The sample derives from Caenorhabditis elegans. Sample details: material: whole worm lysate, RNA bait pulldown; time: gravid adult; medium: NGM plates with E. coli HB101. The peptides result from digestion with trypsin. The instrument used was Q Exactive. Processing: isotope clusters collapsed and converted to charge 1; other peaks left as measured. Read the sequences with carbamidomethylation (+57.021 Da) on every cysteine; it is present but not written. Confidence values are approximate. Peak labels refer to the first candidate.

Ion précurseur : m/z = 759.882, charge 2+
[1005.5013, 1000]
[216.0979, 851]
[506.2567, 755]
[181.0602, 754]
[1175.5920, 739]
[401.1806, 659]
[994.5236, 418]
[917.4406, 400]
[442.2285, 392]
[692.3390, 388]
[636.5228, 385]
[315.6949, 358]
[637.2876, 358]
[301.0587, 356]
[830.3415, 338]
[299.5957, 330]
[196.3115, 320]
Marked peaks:
y5 506.26
y6 +W 692.34
y9 +AEL 1005.50
y11 +GI 1175.59
b2 +SQ 216.10
b4 +QG 401.18
y8-NH3 917.44
Rank 1: SQQGIAELWANSSK
Estimated confidence: good, 90%
Other contenders: nothing close
Matched intensity: 54%
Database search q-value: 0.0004
Species: Caenorhabditis elegans